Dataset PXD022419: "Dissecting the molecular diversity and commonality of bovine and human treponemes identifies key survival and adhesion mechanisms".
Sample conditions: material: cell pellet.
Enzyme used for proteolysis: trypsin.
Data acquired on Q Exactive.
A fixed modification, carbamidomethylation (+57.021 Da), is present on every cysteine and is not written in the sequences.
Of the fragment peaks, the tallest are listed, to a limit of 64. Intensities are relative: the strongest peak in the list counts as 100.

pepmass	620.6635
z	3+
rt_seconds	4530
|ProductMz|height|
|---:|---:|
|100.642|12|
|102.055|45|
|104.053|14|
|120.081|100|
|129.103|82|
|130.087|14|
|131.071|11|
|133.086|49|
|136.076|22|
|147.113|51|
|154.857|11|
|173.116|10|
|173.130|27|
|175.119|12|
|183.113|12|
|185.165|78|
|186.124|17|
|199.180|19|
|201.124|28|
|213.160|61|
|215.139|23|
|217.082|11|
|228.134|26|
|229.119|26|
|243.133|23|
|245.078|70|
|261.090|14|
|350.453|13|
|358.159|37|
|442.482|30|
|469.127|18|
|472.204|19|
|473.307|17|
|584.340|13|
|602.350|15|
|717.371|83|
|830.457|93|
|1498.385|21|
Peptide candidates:
1. VLLEMEDSIIDELNVK (prob. 0.90)
Formula: C81H138N18O29S | Backbone bonds with an ion: 6 of 15 | Source protein: Isoleucine--tRNA ligase (ileS, A0AAE6ITW3) | Location: 879-894 | Order taken from the database: V1-L2, L3-I9, L13-V15
Peaks accounted for:
ion	m/z
y(1)+	147.113
y(4)+	473.307
y(5)+	602.350
y(6)+	717.371
y(7)+	830.457
b(2)+	213.160
y(1)-H2O+	129.103
y(1)-NH3+	130.087
y(5)-H2O+	584.340
a(2)+	185.165
int. IDE	358.159
int. DELN	472.204
imm. E	102.055
imm. M	104.053